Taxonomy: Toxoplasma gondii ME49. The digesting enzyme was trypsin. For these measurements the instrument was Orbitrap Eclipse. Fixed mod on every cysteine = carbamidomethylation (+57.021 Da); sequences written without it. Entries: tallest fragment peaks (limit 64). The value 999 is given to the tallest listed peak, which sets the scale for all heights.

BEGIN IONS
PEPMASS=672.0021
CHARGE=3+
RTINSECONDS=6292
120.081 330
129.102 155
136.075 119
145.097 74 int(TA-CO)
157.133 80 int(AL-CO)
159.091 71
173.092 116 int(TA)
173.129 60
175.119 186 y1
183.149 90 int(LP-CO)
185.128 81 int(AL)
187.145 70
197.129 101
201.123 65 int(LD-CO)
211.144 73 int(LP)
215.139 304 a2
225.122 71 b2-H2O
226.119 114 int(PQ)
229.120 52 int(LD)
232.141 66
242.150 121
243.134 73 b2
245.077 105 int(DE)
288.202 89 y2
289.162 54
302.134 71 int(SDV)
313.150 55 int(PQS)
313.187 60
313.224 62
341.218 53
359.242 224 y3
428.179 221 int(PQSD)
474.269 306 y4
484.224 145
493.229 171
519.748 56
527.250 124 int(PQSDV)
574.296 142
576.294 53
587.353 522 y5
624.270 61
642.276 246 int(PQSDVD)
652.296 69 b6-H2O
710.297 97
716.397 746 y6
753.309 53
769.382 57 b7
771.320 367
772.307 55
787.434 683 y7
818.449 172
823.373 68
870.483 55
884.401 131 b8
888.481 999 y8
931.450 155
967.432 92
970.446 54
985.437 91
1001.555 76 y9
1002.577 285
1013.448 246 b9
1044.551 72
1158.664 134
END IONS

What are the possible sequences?
- ELPQSDVDEITAELDALR: 0.99

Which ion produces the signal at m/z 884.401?
m/z 884.401 is due to b8, that is, the first 8 residues (ELPQSDVD), charge 1+.

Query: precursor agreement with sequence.
The theoretical m/z is 672.0040, which gives an error of -2.9 ppm.

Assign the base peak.
The identity of the m/z 888.481 peak is y8: the last 8 residues (TAELDALR), charge 1+.